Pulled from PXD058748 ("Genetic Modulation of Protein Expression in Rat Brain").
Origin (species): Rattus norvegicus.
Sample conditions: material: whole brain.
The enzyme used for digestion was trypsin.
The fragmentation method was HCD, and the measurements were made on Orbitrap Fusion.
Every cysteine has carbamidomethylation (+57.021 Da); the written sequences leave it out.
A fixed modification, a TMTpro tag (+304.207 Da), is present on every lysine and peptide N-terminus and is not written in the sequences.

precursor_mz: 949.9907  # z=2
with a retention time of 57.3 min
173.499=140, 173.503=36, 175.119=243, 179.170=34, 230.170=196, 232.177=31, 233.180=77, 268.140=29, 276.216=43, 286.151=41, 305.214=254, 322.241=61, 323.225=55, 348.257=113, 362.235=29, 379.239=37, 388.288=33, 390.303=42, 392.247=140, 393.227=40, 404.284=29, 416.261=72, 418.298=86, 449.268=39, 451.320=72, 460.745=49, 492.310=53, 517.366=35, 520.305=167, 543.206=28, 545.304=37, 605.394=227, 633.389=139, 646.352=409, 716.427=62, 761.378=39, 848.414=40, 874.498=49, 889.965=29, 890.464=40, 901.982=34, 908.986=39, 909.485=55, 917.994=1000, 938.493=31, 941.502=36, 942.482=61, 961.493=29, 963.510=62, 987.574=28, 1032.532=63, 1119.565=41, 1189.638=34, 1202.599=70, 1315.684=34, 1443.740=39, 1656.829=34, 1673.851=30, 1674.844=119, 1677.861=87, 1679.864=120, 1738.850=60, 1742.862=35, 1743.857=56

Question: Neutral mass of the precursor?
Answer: 1897.967 Da = 2 × (m/z − 1.00728).

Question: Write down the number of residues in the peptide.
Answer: 15 residues long.

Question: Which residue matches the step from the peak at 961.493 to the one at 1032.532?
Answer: The step is 71.039; alanine (A) has residue mass 71.037 and matches it.

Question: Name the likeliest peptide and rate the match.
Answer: SGAIM[+15.9949]SALSDTEIQR
Match probability: 99%

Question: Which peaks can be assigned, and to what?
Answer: 917.994 precursor-CH4SO++, 646.352 y5, 305.214 intact tag, 175.119 y1, 605.394 a4, 520.305 b3, 392.247 b1, 633.389 b4, 416.261 y3, 1202.599 y11-CH4SO, 1032.532 y9, 716.427 b5-CH4SO, 492.310 a3, 874.498 b7-CH4SO, 286.151 y2-NH3, 1119.565 y10, 848.414 y7, 449.268 b2, 1443.740 y14-CH4SO, 761.378 y6, 545.304 y4, 1315.684 y12-CH4SO, 1189.638 b10-CH4SO, 938.493 b7, 961.493 y8, 987.574 b8-CH4SO

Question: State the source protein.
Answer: Liprin-alpha-4 (Ppfia4, Q91Z80), residues 717 to 731 (other genes whose proteins hold it: 3).